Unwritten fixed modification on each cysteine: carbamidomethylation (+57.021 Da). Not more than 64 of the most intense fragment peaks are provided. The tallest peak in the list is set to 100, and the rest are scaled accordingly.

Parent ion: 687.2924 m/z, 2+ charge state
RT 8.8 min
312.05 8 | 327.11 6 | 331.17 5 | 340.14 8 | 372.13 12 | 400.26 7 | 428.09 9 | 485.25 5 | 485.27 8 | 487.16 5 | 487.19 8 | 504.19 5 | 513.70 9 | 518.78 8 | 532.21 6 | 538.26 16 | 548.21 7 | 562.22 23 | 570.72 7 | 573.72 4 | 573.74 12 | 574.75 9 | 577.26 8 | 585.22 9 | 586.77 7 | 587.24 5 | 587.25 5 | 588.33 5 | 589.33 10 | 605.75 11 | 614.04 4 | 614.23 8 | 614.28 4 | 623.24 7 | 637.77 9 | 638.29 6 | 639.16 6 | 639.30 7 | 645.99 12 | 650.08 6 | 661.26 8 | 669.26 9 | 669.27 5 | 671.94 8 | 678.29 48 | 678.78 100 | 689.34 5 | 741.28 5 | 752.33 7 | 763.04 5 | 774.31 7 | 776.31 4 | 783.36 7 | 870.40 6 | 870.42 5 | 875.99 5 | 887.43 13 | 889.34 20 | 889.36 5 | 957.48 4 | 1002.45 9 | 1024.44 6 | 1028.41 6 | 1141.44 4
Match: KY(+79.97)DSLSDHNSK
Reliability: 0.99
Competing matches: n/a
Modified residues: phosphorylation on Y2; Monoisotopic mass: 1372.5660 Da; Precursor error: +3.1 ppm; Share of listed intensity explained: 49%; Cleavages seen: 8 of 10; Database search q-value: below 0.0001; From protein: Zinc fingers and homeoboxes protein 2 (ZHX2, Q9Y6X8); Observed mass: 1372.570 Da; Order not shown by the fragments: S4-S6
Fragment matches: 485.25 -> y4, 887.43 -> y8, 1002.45 -> y9 +D, 623.24 -> y10²⁺ +Y(+79.97), 372.13 -> b2 +KY(+79.97), 487.16 -> b3 +D, 774.31 -> b6 +SLS, 889.34 -> b7 +D, 513.70 -> b8²⁺ +H, 570.72 -> b9²⁺ +N, 614.23 -> b10²⁺ +S, 331.17 -> y3-NH3, 783.36 -> y7-NH3, 870.40 -> y8-NH3, 669.27 -> b5-H2O, 562.22 -> b9-NH3²⁺, 638.29 -> parent-H3PO4²⁺, 678.29 -> parent-H2O²⁺, 678.78 -> parent-NH3²⁺

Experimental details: The sample derives from Homo sapiens. The sample: strain: HEK293T; material: cell lysate; extract: TiO2 phosphopeptide enrichment. The digestion used trypsin.